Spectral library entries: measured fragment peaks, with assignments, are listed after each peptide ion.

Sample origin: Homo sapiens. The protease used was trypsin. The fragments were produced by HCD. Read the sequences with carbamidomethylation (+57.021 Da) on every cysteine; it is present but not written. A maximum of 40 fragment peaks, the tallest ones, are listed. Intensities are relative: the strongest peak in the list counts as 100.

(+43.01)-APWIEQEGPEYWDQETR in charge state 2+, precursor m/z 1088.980
159.091[13] (imm W)
169.097[3]
175.120[8] (y1)
212.103[5] (b2)
240.097[4] (internal EQ-H2O)
256.145[43] (internal PW-CO)
258.109[3] (internal EQ)
272.176[6]
276.167[17] (y2)
284.139[100] (internal PW)
355.177[10]
369.230[5]
370.187[4] (a3)
371.194[4] (internal IEQ)
381.156[4]
397.223[26] (internal PWI)
398.183[4] (b3)
405.209[9] (y3)
498.272[4]
526.264[17] (internal PWIE)
533.268[40] (y4)
648.296[14] (y5)
654.328[4] (internal PWIEQ)
783.366[4] (internal PWIEQE)
834.376[17] (y6)
997.440[11] (y7)
1032.973[3]
1223.538[25] (y9)
1263.545[3] (y10-NH3)
1280.556[67] (y10)
1391.584[8] (y11-H2O)
1409.608[22] (y11)
1520.626[11] (y12-NH3)
1537.651[11] (y12)
1538.676[7]
1648.699[5] (y13-H2O)
1650.716[4]
1666.726[21]
1667.702[23]
1779.775[15] (y14)
Chance of being right: 0.99

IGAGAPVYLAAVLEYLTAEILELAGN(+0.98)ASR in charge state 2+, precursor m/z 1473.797
109.029[9]
111.044[10]
113.060[6]
125.060[12]
127.075[5]
133.086[5]
141.054[27]
143.070[9]
155.070[100]
159.065[9]
173.081[16]
197.128[6]
199.096[13]
205.107[6]
213.112[8]
257.123[10] (internal GAGA)
333.187[24] (y3)
360.191[10] (internal PVY)
448.213[6] (y4)
473.275[9] (internal PVYL)
505.234[12] (y5)
544.312[9] (internal PVYLA)
566.328[5] (b7)
576.272[11] (y6)
615.349[13] (internal PVYLAA)
689.356[10] (y7)
714.416[8]
729.393[9] (b8)
818.398[8] (y8)
842.476[7] (b9)
913.510[6] (b10)
931.483[8] (y9)
1044.568[6] (y10)
1173.609[8] (y11)
1244.651[9] (y12)
1345.693[14] (y13)
1458.778[8] (y14)
1621.839[7] (y15)
1750.881[6] (y16)
1863.965[9] (y17)
Chance of being right: 0.99

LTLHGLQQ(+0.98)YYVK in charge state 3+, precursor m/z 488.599
141.102[18]
143.118[32]
147.112[52] (y1)
159.091[17]
175.118[29]
187.144[53] (a2)
201.123[100]
215.139[25] (b2)
229.118[35]
246.180[28] (y2)
251.149[30] (internal LH)
299.139[24] (internal YY-CO)
304.199[25]
327.133[17] (internal YY)
338.181[24]
352.198[27] (internal TLH)
395.170[17]
409.239[21] (y3)
425.261[20]
522.304[20] (b5)
546.335[22]
560.277[24] (y9-NH3^2)
561.313[16]
568.789[93] (y9^2)
572.306[30] (y4)
625.835[16]
645.400[23]
646.403[32]
675.854[38] (y11^2)
701.347[35] (y5)
710.319[17]
713.361[18]
744.467[30]
745.469[78]
805.423[21]
809.422[27]
829.406[16] (y6)
880.455[31]
942.482[21] (y7)
999.511[60] (y8)
Chance of being right: 0.95